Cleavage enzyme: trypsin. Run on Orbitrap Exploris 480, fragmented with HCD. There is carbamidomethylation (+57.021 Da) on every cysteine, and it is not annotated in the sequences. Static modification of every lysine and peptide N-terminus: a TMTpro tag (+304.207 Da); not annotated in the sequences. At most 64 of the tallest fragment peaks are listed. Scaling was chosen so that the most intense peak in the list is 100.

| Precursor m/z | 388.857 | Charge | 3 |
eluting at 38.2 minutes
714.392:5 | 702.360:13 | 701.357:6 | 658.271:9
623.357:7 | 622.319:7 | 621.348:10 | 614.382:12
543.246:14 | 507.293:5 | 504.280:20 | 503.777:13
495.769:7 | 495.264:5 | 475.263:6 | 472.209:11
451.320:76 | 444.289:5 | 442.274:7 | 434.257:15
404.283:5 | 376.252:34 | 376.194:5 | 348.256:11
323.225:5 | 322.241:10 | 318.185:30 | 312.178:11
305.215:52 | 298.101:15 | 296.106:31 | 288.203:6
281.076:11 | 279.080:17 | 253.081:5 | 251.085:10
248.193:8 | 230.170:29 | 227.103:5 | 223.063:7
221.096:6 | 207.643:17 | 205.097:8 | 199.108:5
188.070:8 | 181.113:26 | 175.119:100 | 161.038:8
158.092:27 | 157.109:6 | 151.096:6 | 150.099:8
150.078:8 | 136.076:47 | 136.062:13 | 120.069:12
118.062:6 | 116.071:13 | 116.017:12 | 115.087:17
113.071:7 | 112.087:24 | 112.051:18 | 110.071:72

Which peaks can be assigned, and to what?
y1: 175.119
immonium H: 110.071
tag ion: 305.215
b1: 376.252
y1-NH3: 158.092
immonium R-NH3: 112.087
y4: 543.246
y2: 312.178
a1: 348.256
y3: 472.209
y5: 658.271
b3: 622.319
y1-H2O: 157.109
b2: 507.293

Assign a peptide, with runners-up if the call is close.
AMDACHR, probability 0.99

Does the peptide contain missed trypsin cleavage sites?
No.

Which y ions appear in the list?
y1, y2, y3, y4 and y5.

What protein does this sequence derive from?
WD repeat-containing protein 81 (WDR81, Q562E7), residues 270 to 276.